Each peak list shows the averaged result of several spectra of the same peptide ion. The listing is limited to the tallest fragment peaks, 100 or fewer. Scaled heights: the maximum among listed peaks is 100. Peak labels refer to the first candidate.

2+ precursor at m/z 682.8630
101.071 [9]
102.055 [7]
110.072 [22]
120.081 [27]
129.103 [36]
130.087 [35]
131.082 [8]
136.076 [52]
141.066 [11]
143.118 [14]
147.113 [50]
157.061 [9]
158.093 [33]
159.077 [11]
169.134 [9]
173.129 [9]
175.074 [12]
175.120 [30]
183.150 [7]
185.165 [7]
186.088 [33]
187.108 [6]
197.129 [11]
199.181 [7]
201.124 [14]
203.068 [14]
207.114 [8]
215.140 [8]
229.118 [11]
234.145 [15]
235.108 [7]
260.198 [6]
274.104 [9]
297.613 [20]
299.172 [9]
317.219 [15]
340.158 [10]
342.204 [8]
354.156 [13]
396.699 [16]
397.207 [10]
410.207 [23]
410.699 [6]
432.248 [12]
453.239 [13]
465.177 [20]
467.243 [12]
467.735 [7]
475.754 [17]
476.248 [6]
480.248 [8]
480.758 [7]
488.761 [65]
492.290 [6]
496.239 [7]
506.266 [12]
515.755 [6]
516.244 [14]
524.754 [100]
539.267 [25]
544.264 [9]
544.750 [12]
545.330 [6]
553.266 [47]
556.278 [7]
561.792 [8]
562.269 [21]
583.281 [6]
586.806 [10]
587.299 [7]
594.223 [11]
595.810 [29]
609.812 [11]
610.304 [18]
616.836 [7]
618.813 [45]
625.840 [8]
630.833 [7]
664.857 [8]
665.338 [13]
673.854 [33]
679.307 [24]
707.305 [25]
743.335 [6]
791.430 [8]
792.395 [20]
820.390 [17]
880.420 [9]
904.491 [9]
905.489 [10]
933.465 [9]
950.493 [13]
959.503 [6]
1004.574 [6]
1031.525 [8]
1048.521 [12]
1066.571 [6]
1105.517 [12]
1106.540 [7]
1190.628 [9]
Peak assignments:
m/z 101.071: immonium Q
m/z 129.103: y1-H2O
m/z 130.087: y1-NH3
m/z 147.113: y1
m/z 158.093: a2
m/z 186.088: b2
m/z 260.198: y2
m/z 299.172: b3
m/z 317.219: y3
m/z 342.204: IID internal
m/z 410.207: b4-NH3
m/z 432.248: y4
m/z 545.330: y5
m/z 594.223: b5
m/z 616.836: y11-H2O++
m/z 625.840: y11++
m/z 673.854: prec-H2O++
m/z 707.305: b6
m/z 792.395: a7
m/z 820.390: b7
m/z 905.489: a8
m/z 933.465: b8
m/z 1048.521: b9
m/z 1066.571: y9
m/z 1105.517: b10
Leading candidate: NALQELIIDGIK with a potassium ion in place of a proton (+37.956 Da) (unlocalised)
Certainty: 0.99
From protein: Biotin carboxylase (accC, P24182)

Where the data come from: The sample derives from Escherichia coli. Fragmented by HCD.